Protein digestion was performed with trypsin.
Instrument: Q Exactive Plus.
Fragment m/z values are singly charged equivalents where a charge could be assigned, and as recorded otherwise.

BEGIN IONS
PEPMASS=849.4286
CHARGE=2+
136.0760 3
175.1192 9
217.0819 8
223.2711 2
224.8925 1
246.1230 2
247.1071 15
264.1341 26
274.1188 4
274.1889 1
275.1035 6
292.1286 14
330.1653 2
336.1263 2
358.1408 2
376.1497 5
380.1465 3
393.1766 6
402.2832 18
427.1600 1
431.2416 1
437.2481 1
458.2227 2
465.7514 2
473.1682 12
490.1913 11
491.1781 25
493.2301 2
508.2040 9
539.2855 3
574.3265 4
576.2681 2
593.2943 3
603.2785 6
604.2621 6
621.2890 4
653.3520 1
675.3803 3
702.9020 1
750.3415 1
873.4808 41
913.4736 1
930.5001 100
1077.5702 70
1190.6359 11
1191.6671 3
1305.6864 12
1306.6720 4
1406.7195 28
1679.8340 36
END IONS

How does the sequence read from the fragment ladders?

The precursor at m/z 849.4286, charge 2+, has a neutral mass of 1696.843 Da.

y ladder, read from the C-terminal end, beginning with water plus a proton (19.018):
y1 175.1192: +156.1014 = R
y2 274.1889: +99.0697 = V
y3 402.2832: +128.0943 = K
y5 574.3265: +172.0433 = maybe D + G; order not shown
y6 675.3803: +101.0538 = T
y8 873.4808: +198.1005 = maybe P + T; order not shown
y9 930.5001: +57.0193 = G
y10 1077.5702: +147.0701 = F
y11 1190.6359: +113.0657 = L/I
y13 1406.7195: +216.0836 = maybe D + T, or E + S; order not shown
Step from the final y ion to the whole peptide (MH+): 291.13 = maybe Q + Y; order not shown

Beginning at a proton (1.007), read the b ions from the N-terminus:
b2 292.1286: +291.1213 = maybe Q + Y; order not shown
b3 393.1766: +101.0480 = T
b4 508.2040: +115.0274 = D
b5 621.2890: +113.0850 = L/I

These singly charged ions give only part of the sequence: [291.1213]TDLFG[198.1005]T[172.0433]KVR. Each L may be isoleucine.

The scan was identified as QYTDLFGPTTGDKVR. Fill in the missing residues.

291.1213: QY, 291.122 by calculation
198.1005: PT, 198.100 by calculation
172.0433: GD, 172.048 by calculation
The whole peptide comes to 1696.842 Da, against 1696.843 measured.

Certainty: 0.99
Ion assignments: 136.08 -> imm Y, 175.12 -> y1, 217.08 -> int. TD, 264.13 -> a2, 274.12 -> b2-H2O, 274.19 -> y2, 275.10 -> b2-NH3, 292.13 -> b2, 330.17 -> int. TDL, 376.15 -> b3-NH3, 380.15 -> int. YTD, 393.18 -> b3, 402.28 -> y3, 437.25 -> y8^2+, 465.75 -> y9^2+, 490.19 -> b4-H2O, 491.18 -> b4-NH3, 493.23 -> int. YTDL, 508.20 -> b4, 539.29 -> y10^2+, 574.33 -> y5, 593.29 -> a5, 603.28 -> b5-H2O, 604.26 -> b5-NH3, 621.29 -> b5, 653.35 -> y12^2+, 675.38 -> y6, 750.34 -> b6-H2O, 873.48 -> y8, 913.47 -> y9-NH3, 930.50 -> y9, 1077.57 -> y10, 1190.64 -> y11, 1305.69 -> y12, 1406.72 -> y13